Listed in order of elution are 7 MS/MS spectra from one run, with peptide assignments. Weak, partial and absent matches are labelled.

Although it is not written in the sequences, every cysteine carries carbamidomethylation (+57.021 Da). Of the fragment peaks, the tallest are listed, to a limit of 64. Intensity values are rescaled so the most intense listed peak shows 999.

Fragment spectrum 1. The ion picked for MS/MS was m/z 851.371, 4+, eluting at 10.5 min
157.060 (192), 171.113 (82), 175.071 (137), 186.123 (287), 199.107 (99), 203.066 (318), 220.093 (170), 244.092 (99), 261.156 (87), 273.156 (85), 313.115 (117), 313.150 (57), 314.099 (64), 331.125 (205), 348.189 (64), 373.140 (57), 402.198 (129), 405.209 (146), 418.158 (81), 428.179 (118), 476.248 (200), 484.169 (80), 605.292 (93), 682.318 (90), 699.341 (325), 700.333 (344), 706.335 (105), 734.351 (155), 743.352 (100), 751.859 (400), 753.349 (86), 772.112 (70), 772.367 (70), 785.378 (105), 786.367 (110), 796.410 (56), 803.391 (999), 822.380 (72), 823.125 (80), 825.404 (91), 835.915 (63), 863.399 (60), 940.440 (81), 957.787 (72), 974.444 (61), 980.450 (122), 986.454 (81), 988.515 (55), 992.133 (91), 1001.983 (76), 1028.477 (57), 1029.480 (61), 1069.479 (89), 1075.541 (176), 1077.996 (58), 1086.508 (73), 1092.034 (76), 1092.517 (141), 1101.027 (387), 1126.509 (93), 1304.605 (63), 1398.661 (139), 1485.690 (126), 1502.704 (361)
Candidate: SDQSSTEDS(+79.97)GKPTGGNSGKPTGGDSGKPTEAGSNK (very weak); else SDQSST(+79.97)EDSGKPTGGNSGKPTGGDSGKPTEAGSNK (very weak); else SDQSS(+79.97)TEDSGKPTGGNSGKPTGGDSGKPTEAGSNK (very weak)
These differ only in where the modification sits.
Precursor neutral mass: 3401.455 Da
Fragment annotation (top candidate):
- 171.113: int(PT-CO)
- 175.071: a2
- 186.123: int(GK)
- 199.107: int(PT)
- 203.066: b2
- 244.092: int(DQ)
- 261.156: y2
- 273.156: int(SGK)
- 313.115: b3-H2O
- 313.150: int(PTGG)
- 314.099: b3-NH3
- 331.125: b3
- 348.189: y3
- 402.198: y8++
- 405.209: y4
- 418.158: b4
- 428.179: int(PTGGD)
- 476.248: y5
- 605.292: y6
- 706.335: y7
- 734.351: y24+++
- 743.352: y16-NH3++
- 751.859: y16++
- 785.378: y8-H2O
- 786.367: y8-NH3
- 803.391: y8
- 835.915: y18-NH3++
- 988.515: y10
- 1001.983: y22++
- 1075.541: y11
- 1092.034: y24-H2O++
- 1092.517: y24-NH3++
- 1101.027: y24++
- 1304.605: y14
- 1485.690: y16-NH3
- 1502.704: y16

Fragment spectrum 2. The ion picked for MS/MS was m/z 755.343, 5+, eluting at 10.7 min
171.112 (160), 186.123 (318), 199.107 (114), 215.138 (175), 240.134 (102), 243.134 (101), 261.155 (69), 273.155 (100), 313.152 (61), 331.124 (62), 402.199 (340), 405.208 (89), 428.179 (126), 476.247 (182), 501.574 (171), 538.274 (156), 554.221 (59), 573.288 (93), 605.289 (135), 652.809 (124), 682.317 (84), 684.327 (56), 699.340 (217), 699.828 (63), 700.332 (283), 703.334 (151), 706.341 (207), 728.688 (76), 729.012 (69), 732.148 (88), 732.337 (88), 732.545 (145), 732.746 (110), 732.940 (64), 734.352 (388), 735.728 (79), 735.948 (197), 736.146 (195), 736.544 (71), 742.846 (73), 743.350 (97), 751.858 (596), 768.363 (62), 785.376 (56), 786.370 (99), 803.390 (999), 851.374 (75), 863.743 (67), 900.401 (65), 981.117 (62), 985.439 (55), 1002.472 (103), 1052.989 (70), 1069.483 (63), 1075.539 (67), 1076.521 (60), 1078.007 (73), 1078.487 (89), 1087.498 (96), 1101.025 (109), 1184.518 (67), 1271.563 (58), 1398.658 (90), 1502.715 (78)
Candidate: LEKSDQSS(+79.97)TEDSGKPTGGNSGKPTGGDSGKPTEAGSNK (very weak); else LEKSDQS(+79.97)STEDSGKPTGGNSGKPTGGDSGKPTEAGSNK (very weak); else LEKSDQSSTEDS(+79.97)GKPTGGNSGKPTGGDSGKPTEAGSNK (very weak); else LEKSDQSST(+79.97)EDSGKPTGGNSGKPTGGDSGKPTEAGSNK (very weak)
These differ only in where the modification sits.
Precursor neutral mass: 3771.679 Da
Fragment annotation (top candidate):
- 171.112: int(PT-CO)
- 186.123: int(GK)
- 199.107: int(PT)
- 215.138: a2
- 243.134: b2
- 261.155: y2
- 273.155: int(SGK)
- 313.152: int(PTGG)
- 331.124: int(SDQ)
- 402.199: y8++
- 405.208: y4
- 428.179: int(PTGGD)
- 476.247: y5
- 501.574: y16+++
- 538.274: y11++
- 573.288: b5
- 605.289: y6
- 652.809: y14++
- 703.334: y15++
- 706.341: y7
- 734.352: y24+++
- 742.846: y16-H2O++
- 743.350: y16-NH3++
- 751.858: y16++
- 785.376: y8-H2O
- 786.370: y8-NH3
- 803.390: y8
- 1075.539: y11
- 1087.498: b10-H3PO4
- 1101.025: y24++
- 1184.518: b23++
- 1502.715: y16

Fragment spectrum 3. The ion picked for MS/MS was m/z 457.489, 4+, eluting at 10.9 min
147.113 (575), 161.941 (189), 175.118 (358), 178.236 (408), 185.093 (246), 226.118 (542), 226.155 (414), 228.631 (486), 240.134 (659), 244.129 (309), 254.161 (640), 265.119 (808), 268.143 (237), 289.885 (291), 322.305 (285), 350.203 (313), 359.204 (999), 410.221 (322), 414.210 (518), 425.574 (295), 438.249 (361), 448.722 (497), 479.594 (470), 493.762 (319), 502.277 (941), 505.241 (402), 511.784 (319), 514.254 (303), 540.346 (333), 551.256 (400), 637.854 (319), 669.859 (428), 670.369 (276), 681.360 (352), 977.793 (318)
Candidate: DKEKPKPRS(+79.97)PQPPSR (strong)
Backbone bonds with an ion: 6 of 14; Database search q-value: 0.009; Precursor neutral mass: 1825.927 Da
Fragment annotation:
- 175.118: y1
- 226.118: b2-H2O
- 228.631: y4++
- 244.129: b2
- 359.204: y3
- 438.249: y4-H2O
- 502.277: y9-H3PO4++
- 551.256: y9++
- 681.360: y6

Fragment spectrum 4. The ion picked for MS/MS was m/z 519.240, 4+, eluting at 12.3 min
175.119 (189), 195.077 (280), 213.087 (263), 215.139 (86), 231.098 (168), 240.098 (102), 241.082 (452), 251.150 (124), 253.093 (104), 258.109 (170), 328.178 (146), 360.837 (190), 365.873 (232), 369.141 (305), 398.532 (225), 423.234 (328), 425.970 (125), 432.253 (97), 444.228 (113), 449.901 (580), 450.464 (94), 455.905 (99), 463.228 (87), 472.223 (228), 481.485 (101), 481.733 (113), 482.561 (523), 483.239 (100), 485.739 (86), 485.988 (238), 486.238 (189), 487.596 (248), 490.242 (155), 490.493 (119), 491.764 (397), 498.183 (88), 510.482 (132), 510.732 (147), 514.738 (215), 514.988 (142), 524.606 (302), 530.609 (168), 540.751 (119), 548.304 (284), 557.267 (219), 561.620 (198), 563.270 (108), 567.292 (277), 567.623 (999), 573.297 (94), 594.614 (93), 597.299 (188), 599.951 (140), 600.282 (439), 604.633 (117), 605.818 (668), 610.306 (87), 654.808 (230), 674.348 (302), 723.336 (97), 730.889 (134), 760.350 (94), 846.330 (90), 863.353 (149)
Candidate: EEQELHDIHSTRS(+79.97)KER (weak); else EEQELHDIHS(+79.97)TRSKER (very weak); else EEQELHDIHST(+79.97)RSKER (very weak)
These differ only in where the modification sits.
Precursor neutral mass: 2072.931 Da
Fragment annotation (top candidate):
- 175.119: y1
- 231.098: a2
- 240.098: int(EQ-H2O)
- 241.082: b2-H2O
- 251.150: int(LH)
- 253.093: int(HD)
- 258.109: int(EQ)
- 360.837: y8+++
- 369.141: b3-H2O
- 398.532: y9+++
- 423.234: y7-H3PO4++
- 432.253: y3
- 472.223: y7++
- 482.561: y11+++
- 491.764: y8-H3PO4++
- 498.183: b4-H2O
- 514.738: prec-H2O++++
- 514.988: prec-NH3++++
- 540.751: y8++
- 548.304: y9-H3PO4++
- 563.270: y13+++
- 597.299: y9++
- 605.818: y10-H3PO4++
- 654.808: y10++
- 674.348: y11-H3PO4++
- 723.336: y11++
- 730.889: y12-H3PO4++
- 863.353: b7-H2O

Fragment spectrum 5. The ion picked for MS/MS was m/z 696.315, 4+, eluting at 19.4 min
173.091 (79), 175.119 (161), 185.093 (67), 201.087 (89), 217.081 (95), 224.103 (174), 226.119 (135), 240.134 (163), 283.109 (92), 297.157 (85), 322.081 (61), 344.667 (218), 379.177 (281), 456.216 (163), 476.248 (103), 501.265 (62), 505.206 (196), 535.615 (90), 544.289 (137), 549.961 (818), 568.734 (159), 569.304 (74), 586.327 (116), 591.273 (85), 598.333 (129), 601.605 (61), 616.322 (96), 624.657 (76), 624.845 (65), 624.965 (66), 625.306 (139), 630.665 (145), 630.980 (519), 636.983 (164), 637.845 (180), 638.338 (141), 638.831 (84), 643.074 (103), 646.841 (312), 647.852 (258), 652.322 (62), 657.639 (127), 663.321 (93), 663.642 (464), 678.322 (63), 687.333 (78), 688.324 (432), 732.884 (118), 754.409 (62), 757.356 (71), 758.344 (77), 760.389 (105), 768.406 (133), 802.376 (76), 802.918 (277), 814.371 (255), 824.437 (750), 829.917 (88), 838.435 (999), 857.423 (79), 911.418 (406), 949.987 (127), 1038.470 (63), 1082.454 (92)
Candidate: KGGALREERPGAAGGGAS(+79.97)APGS(+79.97)PDETAR (strong)
Backbone bonds with an ion: 7 of 27; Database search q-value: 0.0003; Precursor neutral mass: 2781.231 Da
Fragment annotation:
- 173.091: int(TA)
- 175.119: y1
- 226.119: b3-NH3
- 297.157: b4-NH3
- 322.081: int(PGS(+79.97))
- 344.667: y6++
- 379.177: y7-H3PO4++
- 456.216: y9-H3PO4++
- 476.248: y4
- 505.206: y9++
- 591.273: y5
- 688.324: y6
- 732.884: b16++
- 757.356: y7-H3PO4
- 768.406: b17++
- 802.918: b18-H3PO4++
- 814.371: y8-H3PO4
- 824.437: b8-NH3
- 838.435: b19-H3PO4++
- 911.418: y9-H3PO4

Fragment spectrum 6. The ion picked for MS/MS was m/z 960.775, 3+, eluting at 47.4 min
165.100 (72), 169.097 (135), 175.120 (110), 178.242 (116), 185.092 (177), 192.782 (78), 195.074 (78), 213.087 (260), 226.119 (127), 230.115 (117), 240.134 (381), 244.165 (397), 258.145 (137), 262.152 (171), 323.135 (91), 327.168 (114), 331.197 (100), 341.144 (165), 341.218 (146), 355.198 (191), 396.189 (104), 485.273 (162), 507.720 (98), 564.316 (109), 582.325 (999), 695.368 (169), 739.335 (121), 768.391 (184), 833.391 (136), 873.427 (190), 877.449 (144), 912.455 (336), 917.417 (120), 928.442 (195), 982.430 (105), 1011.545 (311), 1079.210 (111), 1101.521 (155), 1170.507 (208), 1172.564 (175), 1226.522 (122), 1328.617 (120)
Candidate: KES(+79.97)LSESRDLDGSYDQLTGHPPGPSK (very weak); else KESLSESRDLDGSY(+79.97)DQLTGHPPGPSK (very weak); else KESLS(+79.97)ESRDLDGSYDQLTGHPPGPSK (very weak); else KESLSESRDLDGS(+79.97)YDQLTGHPPGPSK (very weak)
These differ only in where the modification sits.
Precursor neutral mass: 2879.303 Da
Fragment annotation (top candidate):
- 240.134: b2-H2O
- 258.145: b2
- 327.168: b3-H3PO4
- 331.197: y3
- 485.273: y5
- 564.316: y6-H2O
- 582.325: y6
- 877.449: y9

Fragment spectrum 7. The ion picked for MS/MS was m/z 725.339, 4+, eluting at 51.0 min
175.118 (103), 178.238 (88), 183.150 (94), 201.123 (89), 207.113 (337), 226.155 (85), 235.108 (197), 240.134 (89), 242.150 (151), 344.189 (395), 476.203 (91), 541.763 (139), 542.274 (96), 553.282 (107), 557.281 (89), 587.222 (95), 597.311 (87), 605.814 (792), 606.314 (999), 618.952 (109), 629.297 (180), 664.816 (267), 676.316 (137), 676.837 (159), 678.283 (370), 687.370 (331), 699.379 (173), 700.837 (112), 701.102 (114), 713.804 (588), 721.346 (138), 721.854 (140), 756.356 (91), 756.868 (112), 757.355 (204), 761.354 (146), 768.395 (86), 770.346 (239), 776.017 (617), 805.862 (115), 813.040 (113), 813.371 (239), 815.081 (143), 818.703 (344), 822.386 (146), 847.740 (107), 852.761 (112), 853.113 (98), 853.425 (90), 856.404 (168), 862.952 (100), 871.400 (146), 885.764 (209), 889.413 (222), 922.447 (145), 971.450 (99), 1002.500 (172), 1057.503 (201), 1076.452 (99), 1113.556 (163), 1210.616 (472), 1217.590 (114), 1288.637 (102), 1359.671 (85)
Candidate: HGVRPGT(+79.97)PPTCDALAASQLQNEHSFK (strong)
Backbone bonds with an ion: 9 of 25; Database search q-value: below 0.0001; Precursor neutral mass: 2897.327 Da
Fragment annotation:
- 344.189: b7-H3PO4++
- 476.203: b13+++
- 629.297: y5-H2O
- 664.816: b13-H3PO4++
- 678.283: b12++
- 687.370: b7-H3PO4
- 700.837: prec-H3PO4++++
- 713.804: b13++
- 721.346: b14-H3PO4++
- 721.854: b14-H3PO4++ isotope
- 756.868: b15-H3PO4++
- 761.354: y6
- 770.346: b14++
- 805.862: b15++
- 871.400: y7-H2O
- 889.413: y7
- 1002.500: y8
- 1057.503: y19++
- 1217.590: y10
- 1288.637: y11
- 1359.671: y12

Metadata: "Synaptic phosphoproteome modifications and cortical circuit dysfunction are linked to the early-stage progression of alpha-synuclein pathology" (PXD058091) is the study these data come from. This one is from Mus musculus. Sample details: strain: C57; material: sensorimotor cortex homogenate; treatment: monomeric alpha-synuclein (control); time: 3 months post-injection; extract: phosphopeptide enrichment (PolyMAC). The protease here was trypsin. Instrument used: Orbitrap Fusion Lumos. Fragmentation used: HCD.